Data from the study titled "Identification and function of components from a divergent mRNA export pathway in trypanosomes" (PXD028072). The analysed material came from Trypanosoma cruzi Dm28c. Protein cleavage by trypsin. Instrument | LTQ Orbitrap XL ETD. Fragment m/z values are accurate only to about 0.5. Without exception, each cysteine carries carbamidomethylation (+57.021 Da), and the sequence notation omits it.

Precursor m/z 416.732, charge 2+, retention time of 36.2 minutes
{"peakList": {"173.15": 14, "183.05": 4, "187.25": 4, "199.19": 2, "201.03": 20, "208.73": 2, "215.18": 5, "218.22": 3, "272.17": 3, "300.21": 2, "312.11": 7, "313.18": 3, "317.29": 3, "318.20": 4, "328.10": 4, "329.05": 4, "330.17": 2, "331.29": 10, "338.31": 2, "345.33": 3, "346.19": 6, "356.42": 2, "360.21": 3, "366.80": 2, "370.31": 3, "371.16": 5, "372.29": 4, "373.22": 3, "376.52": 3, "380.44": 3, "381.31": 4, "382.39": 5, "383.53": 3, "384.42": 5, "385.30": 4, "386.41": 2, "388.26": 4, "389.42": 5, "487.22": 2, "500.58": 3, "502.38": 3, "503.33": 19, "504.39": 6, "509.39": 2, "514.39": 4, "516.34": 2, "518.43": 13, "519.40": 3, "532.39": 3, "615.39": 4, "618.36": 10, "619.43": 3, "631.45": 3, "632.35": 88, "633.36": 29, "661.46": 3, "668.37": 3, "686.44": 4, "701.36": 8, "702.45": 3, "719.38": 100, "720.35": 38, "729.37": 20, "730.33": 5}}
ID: ISEWVAK
ID confidence: 99%
Mods: none
Intensity explained: 64%
Cleavages seen: 6 of 6
Order taken from the database: none
Fragment annotation:
- 173.15: a2
- 183.05: b2-H2O
- 201.03: b2
- 218.22: y2
- 300.21: y3-NH3
- 312.11: b3-H2O
- 317.29: y3
- 503.33: y4
- 504.39: y4 13C
- 516.34: b4
- 632.35: y5
- 633.36: y5 13C
- 668.37: b6-H2O
- 686.44: b6
- 701.36: y6-H2O
- 719.38: y6
- 720.35: y6 13C